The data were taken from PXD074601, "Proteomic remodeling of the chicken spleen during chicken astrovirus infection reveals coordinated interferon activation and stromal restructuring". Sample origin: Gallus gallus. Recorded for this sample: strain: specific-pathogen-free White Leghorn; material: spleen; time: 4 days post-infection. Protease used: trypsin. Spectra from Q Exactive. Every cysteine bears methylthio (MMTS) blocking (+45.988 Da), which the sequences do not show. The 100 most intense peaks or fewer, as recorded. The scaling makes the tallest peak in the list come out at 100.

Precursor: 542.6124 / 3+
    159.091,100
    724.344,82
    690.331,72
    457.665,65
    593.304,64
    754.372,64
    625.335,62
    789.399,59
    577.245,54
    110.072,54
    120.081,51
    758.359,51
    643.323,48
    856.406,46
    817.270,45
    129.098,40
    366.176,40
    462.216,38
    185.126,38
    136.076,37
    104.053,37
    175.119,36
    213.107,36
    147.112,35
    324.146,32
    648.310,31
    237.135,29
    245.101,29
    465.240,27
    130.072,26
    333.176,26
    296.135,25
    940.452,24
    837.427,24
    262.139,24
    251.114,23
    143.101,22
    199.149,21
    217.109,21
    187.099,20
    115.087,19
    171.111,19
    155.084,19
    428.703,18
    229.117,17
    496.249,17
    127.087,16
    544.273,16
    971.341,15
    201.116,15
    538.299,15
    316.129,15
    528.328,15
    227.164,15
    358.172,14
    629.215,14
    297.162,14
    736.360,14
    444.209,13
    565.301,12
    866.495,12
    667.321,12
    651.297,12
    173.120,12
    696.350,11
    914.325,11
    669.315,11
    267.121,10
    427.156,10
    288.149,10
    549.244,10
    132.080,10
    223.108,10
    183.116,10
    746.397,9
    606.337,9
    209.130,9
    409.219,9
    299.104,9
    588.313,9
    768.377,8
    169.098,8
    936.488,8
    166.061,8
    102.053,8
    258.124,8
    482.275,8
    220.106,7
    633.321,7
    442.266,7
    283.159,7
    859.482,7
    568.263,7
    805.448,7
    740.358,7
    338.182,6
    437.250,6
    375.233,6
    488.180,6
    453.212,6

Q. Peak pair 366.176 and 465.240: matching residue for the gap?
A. The gap is 99.064, which matches valine (V), residue mass 99.068.

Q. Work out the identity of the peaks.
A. imm M at 104.05, imm H at 110.07, y1 at 147.11, b2 at 229.12, y2 at 262.14, b5-H2O++ at 288.15, y3 at 333.18, a3 at 338.18, b3 at 366.18, a4 at 437.25, y4-H2O at 444.21, y4 at 462.22, b4 at 465.24, y5 at 577.25, b5 at 593.30, y6 at 690.33, a6 at 696.35, b6 at 724.34, b13++ at 740.36, y7 at 789.40, b7 at 837.43, b8 at 936.49

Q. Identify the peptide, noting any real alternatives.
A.
* VEHVQMIVLDEADK, probability 99%

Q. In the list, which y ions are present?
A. y1, y2, y3, y4, y5, y6 and y7.